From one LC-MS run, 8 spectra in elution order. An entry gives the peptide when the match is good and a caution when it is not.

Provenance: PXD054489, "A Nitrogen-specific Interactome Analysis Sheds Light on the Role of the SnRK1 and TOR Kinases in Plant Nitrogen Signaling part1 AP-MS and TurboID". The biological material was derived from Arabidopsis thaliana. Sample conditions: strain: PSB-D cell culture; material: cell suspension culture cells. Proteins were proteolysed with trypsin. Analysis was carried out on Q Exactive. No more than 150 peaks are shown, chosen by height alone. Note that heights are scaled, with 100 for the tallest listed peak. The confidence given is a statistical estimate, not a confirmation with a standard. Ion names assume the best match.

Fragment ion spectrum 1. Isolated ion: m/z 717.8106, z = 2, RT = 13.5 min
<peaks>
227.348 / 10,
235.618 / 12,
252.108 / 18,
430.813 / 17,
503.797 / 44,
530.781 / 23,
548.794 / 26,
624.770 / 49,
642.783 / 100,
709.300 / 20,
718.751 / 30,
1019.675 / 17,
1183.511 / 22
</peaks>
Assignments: y9 = 1183.511; b2 +HN = 252.108; parent-NH3^2 = 709.300
Sequence: HNNTSYENYHR (60%)
Observed mass: 1433.607 Da

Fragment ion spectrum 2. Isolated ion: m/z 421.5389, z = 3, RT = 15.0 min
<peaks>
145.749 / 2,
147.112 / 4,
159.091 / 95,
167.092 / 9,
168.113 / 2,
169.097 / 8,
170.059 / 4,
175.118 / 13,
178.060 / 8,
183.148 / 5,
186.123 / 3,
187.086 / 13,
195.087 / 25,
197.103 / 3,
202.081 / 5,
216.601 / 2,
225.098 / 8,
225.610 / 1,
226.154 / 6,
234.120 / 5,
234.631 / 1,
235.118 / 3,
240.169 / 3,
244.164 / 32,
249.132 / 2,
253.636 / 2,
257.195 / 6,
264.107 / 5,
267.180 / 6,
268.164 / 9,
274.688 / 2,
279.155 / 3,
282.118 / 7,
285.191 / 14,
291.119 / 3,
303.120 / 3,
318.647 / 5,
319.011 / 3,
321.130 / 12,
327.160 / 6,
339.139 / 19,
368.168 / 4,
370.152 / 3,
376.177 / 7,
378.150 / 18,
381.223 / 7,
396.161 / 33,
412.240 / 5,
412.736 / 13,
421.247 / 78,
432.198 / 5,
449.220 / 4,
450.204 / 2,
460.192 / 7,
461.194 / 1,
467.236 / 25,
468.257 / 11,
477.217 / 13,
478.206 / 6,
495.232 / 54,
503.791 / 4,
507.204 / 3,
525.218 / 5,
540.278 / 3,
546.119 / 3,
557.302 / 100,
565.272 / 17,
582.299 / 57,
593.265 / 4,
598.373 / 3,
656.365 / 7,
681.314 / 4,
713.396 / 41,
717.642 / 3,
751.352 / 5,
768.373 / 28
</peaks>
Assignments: y1 +K = 147.112; y2 +P = 244.164; y3 +H = 381.223; y4 +S = 468.257; y4^2 = 234.631; y5 +N = 582.299; y6 +W = 768.373; b2 +GH = 195.087; b3 +S = 282.118; b4 +N = 396.161; b5 +V = 495.232; b6 +W = 681.314; y2-H2O = 226.154; y5-NH3 = 565.272; y6-NH3 = 751.352; y6-NH3^2 = 376.177; b3-H2O = 264.107; b4-H2O = 378.150; b5-H2O = 477.217; b5-NH3 = 478.206; a2 = 167.092; a4 = 368.168; a5 = 467.236; int(HS-CO) = 197.103; int(SN) = 202.081; int(HS) = 225.098; int(HP) = 235.118; int(HSN-H2O) = 321.130; int(HSN) = 339.139; int(WNSH) = 525.218; Imm-W = 159.091
Sequence: GHSNVWNSHPK (99%)
Error: -0.3 ppm
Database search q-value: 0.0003
Observed mass: 1261.595 Da
Order not shown by the fragments: G1-H2

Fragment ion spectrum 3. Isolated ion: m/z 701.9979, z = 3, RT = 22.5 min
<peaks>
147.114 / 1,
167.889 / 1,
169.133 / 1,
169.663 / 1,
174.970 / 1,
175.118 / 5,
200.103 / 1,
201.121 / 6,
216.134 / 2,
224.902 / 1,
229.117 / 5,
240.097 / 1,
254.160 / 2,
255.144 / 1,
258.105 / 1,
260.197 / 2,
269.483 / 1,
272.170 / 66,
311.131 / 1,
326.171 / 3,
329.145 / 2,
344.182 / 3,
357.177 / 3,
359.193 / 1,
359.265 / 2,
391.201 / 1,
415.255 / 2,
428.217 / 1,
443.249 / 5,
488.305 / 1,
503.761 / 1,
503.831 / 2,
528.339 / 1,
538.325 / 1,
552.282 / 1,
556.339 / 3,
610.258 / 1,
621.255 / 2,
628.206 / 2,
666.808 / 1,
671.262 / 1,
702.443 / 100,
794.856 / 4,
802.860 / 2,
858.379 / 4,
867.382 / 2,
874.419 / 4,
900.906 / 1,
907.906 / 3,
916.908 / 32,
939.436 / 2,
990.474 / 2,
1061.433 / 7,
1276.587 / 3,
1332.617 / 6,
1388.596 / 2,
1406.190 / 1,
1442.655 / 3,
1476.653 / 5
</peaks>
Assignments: y1 +R = 175.118; y2 +P = 272.170; y11 = 1332.617; y11^2 = 666.808; y15^2 = 874.419; b2 +VE = 229.117; b3 +Q = 357.177; b4 +A = 428.217; b13 = 1442.655; b16^2 +FKD = 916.908; y2-H2O = 254.160; y2-NH3 = 255.144; b16-H2O^2 = 907.906; a2 = 201.121; int(QA) = 200.103; int(SK) = 216.134; int(PVE) = 326.171; int(EQA) = 329.145; int(DFK) = 391.201
Sequence: VEQAESKPVEDDDFKDPR (90%)
Error: -1.8 ppm
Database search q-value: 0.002
Observed mass: 2102.972 Da
Order not shown by the fragments: V1-E2, E5-K7, P8-D13, F14-D16

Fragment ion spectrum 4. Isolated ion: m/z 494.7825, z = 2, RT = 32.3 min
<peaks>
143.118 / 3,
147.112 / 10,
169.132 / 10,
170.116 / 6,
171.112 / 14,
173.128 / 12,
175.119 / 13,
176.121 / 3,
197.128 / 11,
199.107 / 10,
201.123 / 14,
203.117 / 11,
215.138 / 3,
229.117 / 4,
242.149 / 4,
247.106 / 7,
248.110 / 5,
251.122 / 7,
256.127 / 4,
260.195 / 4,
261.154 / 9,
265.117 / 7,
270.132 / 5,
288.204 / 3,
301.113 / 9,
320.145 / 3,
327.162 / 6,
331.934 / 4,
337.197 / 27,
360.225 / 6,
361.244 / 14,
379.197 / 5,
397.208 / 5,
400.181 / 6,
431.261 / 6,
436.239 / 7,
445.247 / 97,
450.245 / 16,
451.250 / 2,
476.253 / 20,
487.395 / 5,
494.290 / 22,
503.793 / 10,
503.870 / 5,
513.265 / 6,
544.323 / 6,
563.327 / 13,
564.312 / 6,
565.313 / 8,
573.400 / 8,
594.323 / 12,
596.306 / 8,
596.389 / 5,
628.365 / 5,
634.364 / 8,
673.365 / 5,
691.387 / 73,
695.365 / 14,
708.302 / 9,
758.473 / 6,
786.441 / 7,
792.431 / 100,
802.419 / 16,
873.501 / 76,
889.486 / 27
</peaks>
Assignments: y1 +R = 175.119; y3 +QF = 450.245; y4 +I = 563.327; y5 +A = 634.364; y6 +G = 691.387; y7 +T = 792.431; y8 +P = 889.486; y8^2 = 445.247; b2 +VP = 197.128; y8-H2O^2 = 436.239; a2 = 169.132; int(PT-CO) = 171.112; int(PT) = 199.107; int(IQ) = 242.149; int(PTG) = 256.127; y1 M+1 = 176.121; y3 M+1 = 451.250
Sequence: VPTGAIQFR (99%)
Error: +0.3 ppm
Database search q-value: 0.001
Observed mass: 987.550 Da
Order not shown by the fragments: Q7-F8

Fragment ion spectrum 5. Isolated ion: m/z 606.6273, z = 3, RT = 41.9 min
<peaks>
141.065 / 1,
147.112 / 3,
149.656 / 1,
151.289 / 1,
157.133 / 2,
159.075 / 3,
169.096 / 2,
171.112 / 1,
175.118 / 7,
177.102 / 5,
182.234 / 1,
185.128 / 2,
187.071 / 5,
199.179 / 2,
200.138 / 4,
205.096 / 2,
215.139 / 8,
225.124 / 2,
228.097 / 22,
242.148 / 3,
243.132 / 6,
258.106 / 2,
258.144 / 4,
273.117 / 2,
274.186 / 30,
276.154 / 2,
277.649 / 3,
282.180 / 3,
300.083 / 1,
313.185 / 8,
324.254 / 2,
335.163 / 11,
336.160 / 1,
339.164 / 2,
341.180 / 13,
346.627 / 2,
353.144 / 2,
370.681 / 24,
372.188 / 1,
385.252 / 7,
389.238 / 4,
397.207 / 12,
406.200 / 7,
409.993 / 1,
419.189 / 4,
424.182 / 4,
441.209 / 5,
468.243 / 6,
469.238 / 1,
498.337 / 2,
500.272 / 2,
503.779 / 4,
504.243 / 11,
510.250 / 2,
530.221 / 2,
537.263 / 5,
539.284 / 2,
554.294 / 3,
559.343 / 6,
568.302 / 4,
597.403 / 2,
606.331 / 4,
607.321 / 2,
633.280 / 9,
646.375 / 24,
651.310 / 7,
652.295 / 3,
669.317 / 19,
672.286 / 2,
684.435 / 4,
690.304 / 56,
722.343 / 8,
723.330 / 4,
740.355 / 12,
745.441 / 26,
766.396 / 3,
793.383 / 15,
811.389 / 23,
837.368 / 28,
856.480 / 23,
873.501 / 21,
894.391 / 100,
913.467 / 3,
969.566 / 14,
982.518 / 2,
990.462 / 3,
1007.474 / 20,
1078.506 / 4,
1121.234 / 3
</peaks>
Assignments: y1 +R = 175.118; y2 +V = 274.186; y4 +DD = 504.243; y5 +E = 633.280; y6 +G = 690.304; y7 +F = 837.368; y7^2 = 419.189; y8 +G = 894.391; y9 +L = 1007.474; y10 +A = 1078.506; b3 +QGS = 273.117; b5 +PA = 441.209; b6 +L = 554.294; b7 +D = 669.317; b8 +A = 740.355; b9 +A = 811.389; y3-NH3 = 372.188; y6-H2O = 672.286; b4-NH3 = 353.144; b5-NH3 = 424.182; b6-NH3 = 537.263; b7-H2O = 651.310; b7-NH3 = 652.295; b8-H2O = 722.343; b8-NH3 = 723.330; b9-H2O = 793.383; int(AL-CO) = 157.133; int(DA-CO) = 159.075; int(PA) = 169.096; int(LG) = 171.112; int(GF-CO) = 177.102; int(AL) = 185.128; int(DA) = 187.071; int(GF) = 205.096; int(ALG) = 242.148; int(DAA) = 258.106; int(PAL) = 282.180; int(AALG) = 313.185; int(PALD) = 397.207; int(PALDA) = 468.243
Sequence: QGSPALDAALGFGEDDVR (99%)
Error: +0.5 ppm
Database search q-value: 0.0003
Observed mass: 1816.860 Da
Order not shown by the fragments: Q1-S3, P4-A5

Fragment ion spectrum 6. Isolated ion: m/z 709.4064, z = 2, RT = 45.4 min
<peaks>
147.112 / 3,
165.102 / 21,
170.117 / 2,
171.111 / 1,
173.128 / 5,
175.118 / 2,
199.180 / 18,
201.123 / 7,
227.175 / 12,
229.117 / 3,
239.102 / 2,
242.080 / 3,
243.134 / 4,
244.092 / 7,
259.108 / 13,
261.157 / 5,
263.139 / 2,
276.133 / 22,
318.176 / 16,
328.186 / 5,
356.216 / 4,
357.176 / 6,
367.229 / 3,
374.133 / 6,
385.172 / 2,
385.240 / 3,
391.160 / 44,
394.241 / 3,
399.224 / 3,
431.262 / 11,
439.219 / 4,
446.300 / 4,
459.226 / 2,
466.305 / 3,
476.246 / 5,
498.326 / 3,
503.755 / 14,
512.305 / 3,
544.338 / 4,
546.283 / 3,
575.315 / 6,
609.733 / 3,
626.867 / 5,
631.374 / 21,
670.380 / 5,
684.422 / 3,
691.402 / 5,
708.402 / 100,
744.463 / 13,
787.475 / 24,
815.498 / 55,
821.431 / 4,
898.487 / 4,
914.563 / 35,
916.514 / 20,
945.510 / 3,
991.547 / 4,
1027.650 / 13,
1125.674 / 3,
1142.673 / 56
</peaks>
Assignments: y1 +K = 147.112; y2 +N = 261.157; y3 +G = 318.176; y4 +I = 431.262; y5 +L = 544.338; y6 +S = 631.374; y7 +L = 744.463; y8 +A = 815.498; y9 +V = 914.563; y10 +L = 1027.650; y11 +D = 1142.673; b2 +FQ = 276.133; b3 +D = 391.160; y12-H2O^2 = 626.867; b2-NH3 = 259.108; b3-NH3 = 374.133; int(VA) = 171.111; int(LS-CO) = 173.128; int(LI-CO) = 199.180; int(LS) = 201.123; int(LI) = 227.175; int(DL) = 229.117; int(QD) = 244.092; int(DLV) = 328.186; int(QDL) = 357.176; int(ALSL) = 385.240; int(DLVA) = 399.224
Sequence: FQDLVALSLIGNK (99%)
Error: +0.4 ppm
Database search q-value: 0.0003
Observed mass: 1416.798 Da
Order not shown by the fragments: F1-Q2

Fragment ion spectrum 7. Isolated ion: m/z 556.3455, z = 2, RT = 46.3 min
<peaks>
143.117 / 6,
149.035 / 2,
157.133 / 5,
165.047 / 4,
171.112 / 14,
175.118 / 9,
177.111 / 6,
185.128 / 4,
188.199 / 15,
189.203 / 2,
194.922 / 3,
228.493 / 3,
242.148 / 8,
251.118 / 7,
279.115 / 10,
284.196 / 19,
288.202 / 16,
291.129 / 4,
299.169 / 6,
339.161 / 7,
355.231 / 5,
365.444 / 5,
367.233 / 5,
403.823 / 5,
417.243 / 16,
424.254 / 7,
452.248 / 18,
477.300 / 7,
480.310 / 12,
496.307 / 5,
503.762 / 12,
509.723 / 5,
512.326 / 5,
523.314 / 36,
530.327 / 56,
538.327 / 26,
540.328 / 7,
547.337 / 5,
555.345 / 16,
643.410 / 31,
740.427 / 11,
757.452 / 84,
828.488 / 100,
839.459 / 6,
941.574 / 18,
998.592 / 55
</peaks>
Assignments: y1 +R = 175.118; y2 +L = 288.202; y3 +E = 417.243; y4 +L = 530.327; y5 +L = 643.410; y6 +N = 757.452; y7 +A = 828.488; y8 +L = 941.574; y9 +G = 998.592; b2 +LG = 171.112; b3 +L = 284.196; b4 +A = 355.231; y6-NH3 = 740.427; b5-NH3 = 452.248; a2 = 143.117; parent-H2O^2 = 547.337; int(LA-CO) = 157.133; int(LA) = 185.128; int(GLA) = 242.148; int(LAN) = 299.169
Sequence: LGLANLLELR (99%)
Error: +0.3 ppm
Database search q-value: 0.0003
Observed mass: 1110.676 Da
Order not shown by the fragments: none

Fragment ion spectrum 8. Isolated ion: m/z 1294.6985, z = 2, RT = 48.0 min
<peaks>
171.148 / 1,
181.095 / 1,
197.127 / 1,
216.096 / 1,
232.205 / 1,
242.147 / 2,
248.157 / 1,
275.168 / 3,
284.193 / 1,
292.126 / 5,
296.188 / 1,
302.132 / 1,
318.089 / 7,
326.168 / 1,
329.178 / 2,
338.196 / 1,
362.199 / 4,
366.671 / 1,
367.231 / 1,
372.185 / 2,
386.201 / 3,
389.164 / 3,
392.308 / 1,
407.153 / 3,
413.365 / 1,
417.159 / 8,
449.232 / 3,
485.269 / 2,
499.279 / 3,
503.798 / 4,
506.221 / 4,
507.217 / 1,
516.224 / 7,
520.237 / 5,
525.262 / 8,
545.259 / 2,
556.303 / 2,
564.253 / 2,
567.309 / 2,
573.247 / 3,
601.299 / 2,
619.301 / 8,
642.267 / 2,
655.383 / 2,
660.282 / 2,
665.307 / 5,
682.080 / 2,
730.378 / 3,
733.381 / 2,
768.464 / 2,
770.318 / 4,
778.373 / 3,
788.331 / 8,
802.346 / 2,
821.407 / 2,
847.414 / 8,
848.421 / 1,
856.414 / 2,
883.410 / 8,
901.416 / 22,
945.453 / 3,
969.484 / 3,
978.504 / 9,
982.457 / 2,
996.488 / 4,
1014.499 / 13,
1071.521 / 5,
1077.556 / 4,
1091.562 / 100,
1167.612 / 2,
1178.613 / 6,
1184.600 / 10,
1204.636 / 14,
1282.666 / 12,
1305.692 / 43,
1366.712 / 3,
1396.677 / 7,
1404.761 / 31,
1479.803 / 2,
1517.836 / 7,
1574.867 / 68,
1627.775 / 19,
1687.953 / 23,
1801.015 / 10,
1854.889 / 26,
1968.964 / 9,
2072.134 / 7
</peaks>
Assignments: y3 +GAK = 275.168; y4 +S = 362.199; y5 +Y = 525.262; y10 = 1091.562; y11 +I = 1204.636; y12 +T = 1305.692; y13 +V = 1404.761; y14 +L = 1517.836; y15 +G = 1574.867; y16 +I = 1687.953; y17 +L = 1801.015; b3 +DSD = 318.089; b4 +V = 417.159; b5 +V = 516.224; b6 +G = 573.247; b7 +S = 660.282; b8 +Q = 788.331; b9 +L = 901.416; b10 +I = 1014.499; b11 +G = 1071.521; b12 +L = 1184.600; b7-H2O = 642.267; b8-H2O = 770.318; b9-H2O = 883.410; b10-H2O = 996.488; b14-H2O = 1366.712; b15-H2O = 1479.803; a4 = 389.164; int(PV) = 197.127; int(SQ) = 216.096; int(QL) = 242.147; int(LIG) = 284.193; int(SDV) = 302.132; int(PVE) = 326.168; int(SQL) = 329.178; int(VGSQ) = 372.185; int(GSQL) = 386.201; int(PVEQI) = 567.309
Sequence: DSDVVGSQLIGLVTIPVEQIYSGAK (99%)
Error: +3.1 ppm
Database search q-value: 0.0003
Observed mass: 2587.382 Da
Order not shown by the fragments: D1-D3, P16-I20, G23-K25